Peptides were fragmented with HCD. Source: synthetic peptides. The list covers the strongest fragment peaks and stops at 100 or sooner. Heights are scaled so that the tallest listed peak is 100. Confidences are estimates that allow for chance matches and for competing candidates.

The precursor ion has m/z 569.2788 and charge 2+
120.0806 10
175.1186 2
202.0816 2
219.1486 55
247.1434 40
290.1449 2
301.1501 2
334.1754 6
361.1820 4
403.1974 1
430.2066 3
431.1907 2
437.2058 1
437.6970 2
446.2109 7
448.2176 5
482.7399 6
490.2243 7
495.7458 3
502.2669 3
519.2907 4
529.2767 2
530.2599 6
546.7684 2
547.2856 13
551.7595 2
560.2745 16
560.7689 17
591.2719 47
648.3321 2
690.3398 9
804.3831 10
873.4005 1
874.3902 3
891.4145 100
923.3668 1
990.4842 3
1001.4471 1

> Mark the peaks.
imm F	120.0806
y1+	175.1186
int. SN	202.0816
a2+	219.1486
b2+	247.1434
y2+	290.1449
int. VSN	301.1501
b3+	334.1754
y3+	361.1820
b4-H2O+	430.2066
b4-NH3+	431.1907
y8-H2O++	437.2058
y8-NH3++	437.6970
y8++	446.2109
b4+	448.2176
y4+	490.2243
y9++	495.7458
a5+	519.2907
b5-H2O+	529.2767
b5-NH3+	530.2599
b5+	547.2856
precursor-H2O++	560.2745
precursor-NH3++	560.7689
y5+	591.2719
b6+	648.3321
y6+	690.3398
y7+	804.3831
y8-H2O+	873.4005
y8-NH3+	874.3902
y8+	891.4145
y9+	990.4842

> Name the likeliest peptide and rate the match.
FVSNVTEADR
Match confidence: firm, 99%
Not ruled out: none

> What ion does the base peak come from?
m/z 891.4145: y8+, the last 8 residues (SNVTEADR), charge 1+.

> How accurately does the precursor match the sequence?
The computed m/z is 569.2804; the error is therefore -2.8 ppm.

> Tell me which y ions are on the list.
y1, y2, y3, y4, y5, y6, y7, y8 and y9.

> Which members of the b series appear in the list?
b2, b3, b4, b5 and b6.